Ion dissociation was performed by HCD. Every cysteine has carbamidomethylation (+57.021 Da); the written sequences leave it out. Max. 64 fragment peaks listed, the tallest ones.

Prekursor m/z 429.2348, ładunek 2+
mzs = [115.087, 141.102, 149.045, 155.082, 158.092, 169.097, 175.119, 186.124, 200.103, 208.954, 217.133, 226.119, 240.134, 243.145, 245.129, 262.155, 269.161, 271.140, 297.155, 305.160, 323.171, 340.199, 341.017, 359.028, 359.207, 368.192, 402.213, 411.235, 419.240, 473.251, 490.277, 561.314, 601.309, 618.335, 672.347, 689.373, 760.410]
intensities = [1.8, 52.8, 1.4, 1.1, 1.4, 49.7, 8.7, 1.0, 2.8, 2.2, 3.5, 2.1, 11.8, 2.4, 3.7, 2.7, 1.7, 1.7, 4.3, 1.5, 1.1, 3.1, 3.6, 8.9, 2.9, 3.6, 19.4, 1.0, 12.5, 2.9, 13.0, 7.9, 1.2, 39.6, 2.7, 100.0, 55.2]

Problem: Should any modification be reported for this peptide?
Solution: No, none.

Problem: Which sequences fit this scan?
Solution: PAAGAAPFR
Confidence: very high, 99%

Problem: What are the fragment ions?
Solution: 689.373 y7; 760.410 y8; 141.102 a2; 169.097 b2; 618.335 y6; 402.213 y3-NH3; 490.277 y4; 419.240 y3; 240.134 b3; 175.119 y1; 561.314 y5; 297.155 b4; 245.129 int. PF; 368.192 b5; 217.133 int. PF-CO; 340.199 a5; 473.251 y4-NH3; 200.103 int. AAG; 672.347 y7-NH3; 269.161 a4; 271.140 int. AAGA; 305.160 y2-NH3; 158.092 y1-NH3; 601.309 y6-NH3

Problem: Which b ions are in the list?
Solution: b2, b3, b4 and b5.